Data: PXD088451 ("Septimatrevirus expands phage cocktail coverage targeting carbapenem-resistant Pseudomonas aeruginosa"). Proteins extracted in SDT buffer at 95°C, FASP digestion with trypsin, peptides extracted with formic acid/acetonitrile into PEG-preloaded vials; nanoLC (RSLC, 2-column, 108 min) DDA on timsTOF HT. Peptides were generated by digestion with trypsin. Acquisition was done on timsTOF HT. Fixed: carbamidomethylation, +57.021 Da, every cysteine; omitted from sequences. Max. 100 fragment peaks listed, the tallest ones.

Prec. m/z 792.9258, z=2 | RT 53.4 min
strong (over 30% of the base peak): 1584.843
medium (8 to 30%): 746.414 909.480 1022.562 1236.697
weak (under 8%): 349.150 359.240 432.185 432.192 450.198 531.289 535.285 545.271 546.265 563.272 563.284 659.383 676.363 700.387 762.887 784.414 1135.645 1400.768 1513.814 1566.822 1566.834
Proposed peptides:
* ANYTLIYSKGDAIR (very strong, 99%)
PTMs: none
Theoretical neutral mass: 1583.8308 Da
Precursor mass error: +4.0 ppm
Matched intensity: 91%
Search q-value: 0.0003
Source protein: Uncharacterized protein (A0A6M4B9K2)
Observed mass: 1583.837 Da
Order taken from the database: G10-D11, A12-R14
Interpreted peaks: 349.150 -> b3, 359.240 -> y3, 432.185 -> b4-H2O, 450.198 -> b4, 531.289 -> y5, 535.285 -> a5, 545.271 -> b5-H2O, 563.284 -> b5, 659.383 -> y6, 676.363 -> b6, 700.387 -> y12²⁺, 746.414 -> y7, 784.414 -> parent-NH3²⁺, 909.480 -> y8, 1022.562 -> y9, 1135.645 -> y10, 1236.697 -> y11, 1513.814 -> y13, 1584.843 -> parent